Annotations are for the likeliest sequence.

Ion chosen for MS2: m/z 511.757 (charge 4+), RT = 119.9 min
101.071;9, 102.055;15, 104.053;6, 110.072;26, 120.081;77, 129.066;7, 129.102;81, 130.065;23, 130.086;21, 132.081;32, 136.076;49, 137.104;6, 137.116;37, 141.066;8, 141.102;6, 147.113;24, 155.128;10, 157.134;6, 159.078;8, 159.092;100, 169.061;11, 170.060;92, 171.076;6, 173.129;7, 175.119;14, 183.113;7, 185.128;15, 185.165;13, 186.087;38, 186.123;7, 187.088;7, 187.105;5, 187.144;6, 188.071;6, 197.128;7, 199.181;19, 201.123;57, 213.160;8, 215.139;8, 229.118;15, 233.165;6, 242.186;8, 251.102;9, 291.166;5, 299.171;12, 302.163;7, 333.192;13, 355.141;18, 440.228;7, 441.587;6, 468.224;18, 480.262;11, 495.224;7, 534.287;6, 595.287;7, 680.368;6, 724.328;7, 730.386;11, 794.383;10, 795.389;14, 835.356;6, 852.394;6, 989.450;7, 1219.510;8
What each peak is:
y1: 147.113
y2: 333.192
y3: 480.262
y4: 595.287
y5: 724.328
y6: 852.394
y7: 989.450
y7 2+: 495.224
y9: 1219.510
y1-H2O: 129.102
y1-NH3: 130.086
y6-NH3: 835.356
b3-NH3: 355.141
b4-NH3: 468.224
b6-NH3: 680.368
internal GQI: 299.171
Q immonium: 101.071
E immonium: 102.055
H immonium: 110.072
F immonium: 120.081
W immonium: 159.092
Top hit: WGQIVLKN[Deamidated]DHQEDFWK (prob. 0.95)
Monoisotopic mass: 2042.9850 Da | Share of listed intensity explained: 43% | Source protein: Aminopeptidase B (RNPEP, Q9H4A4) | Organism: Homo sapiens | Observed mass: 2042.999 Da

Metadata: Sampled organism(s): Homo sapiens. Sample conditions: material: breast tumour tissue (FFPE) spiked with super-SILAC mix. Cleaved with trypsin. Which fragmentation method? HCD.